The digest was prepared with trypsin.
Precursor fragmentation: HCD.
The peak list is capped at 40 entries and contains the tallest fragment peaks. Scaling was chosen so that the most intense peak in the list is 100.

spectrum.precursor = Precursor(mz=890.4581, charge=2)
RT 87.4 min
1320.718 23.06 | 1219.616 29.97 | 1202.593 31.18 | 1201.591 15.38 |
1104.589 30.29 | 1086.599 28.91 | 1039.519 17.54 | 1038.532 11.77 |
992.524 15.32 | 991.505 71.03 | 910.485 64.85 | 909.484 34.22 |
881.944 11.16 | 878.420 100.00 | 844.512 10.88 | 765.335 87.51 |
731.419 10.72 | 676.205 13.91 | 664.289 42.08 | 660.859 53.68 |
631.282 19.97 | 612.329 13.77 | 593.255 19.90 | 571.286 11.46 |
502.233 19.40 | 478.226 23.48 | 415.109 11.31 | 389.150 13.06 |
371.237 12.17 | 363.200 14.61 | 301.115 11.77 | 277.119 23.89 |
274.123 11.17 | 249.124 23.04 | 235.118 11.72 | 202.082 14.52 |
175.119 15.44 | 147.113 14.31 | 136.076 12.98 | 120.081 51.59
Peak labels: 175.119 [y1] | 731.419 [y6] | 844.512 [y7] | 1086.599 [y9] | 612.329 [y10^2] | 1320.718 [y11] | 660.859 [y11^2] | 274.123 [b2] | 881.944 [prec-NH3^2]
Matches: {"LC(+57.02)ADPHNQIWIISGR": "good"}
Error: +7.3 ppm | Bonds covered: 7 of 14 | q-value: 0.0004 | Precursor neutral mass: 1778.902 Da | Order taken from the database: L1-C2, A3-D4, N7-Q8, W10-G14